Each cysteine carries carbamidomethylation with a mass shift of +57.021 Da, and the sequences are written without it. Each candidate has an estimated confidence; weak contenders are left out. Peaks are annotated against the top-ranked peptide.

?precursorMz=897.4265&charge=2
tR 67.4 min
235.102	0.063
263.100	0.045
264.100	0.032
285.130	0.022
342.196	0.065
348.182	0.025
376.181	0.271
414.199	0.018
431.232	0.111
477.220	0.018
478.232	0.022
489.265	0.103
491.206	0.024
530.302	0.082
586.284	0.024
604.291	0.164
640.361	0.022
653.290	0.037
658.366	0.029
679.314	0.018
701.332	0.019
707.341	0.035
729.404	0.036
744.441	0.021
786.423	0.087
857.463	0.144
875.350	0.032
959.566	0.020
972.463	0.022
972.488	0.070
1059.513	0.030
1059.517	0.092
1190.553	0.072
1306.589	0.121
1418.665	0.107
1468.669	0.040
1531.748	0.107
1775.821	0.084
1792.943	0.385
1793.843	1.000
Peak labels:
431.23 → y3 +HFK
530.30 → y4 +V
658.37 → y5 +Q
729.40 → y6 +A
786.42 → y7 +G
857.46 → y8 +A
972.49 → y9 +D
1059.52 → y10 +S
1190.55 → y11 +M
653.29 → y12 2+ +D
1418.67 → y13 +L
1531.75 → y14 +L
263.10 → b2 +DF
376.18 → b3 +L
489.27 → b4 +L
604.29 → b5 +D
478.23 → y9-NH3 2+
701.33 → y13-NH3 2+
586.28 → b5-H2O
235.10 → a2
1793.84 → precursor
285.13 → int. HF
First choice: DFLLDMSDAGAQVHFK (confident)
PTMs: none
Monoisotopic mass: 1792.8454 Da
Intensity explained: 73%
Order not fixed by the main ion series: D1-F2, H14-K16

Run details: enzyme=trypsin.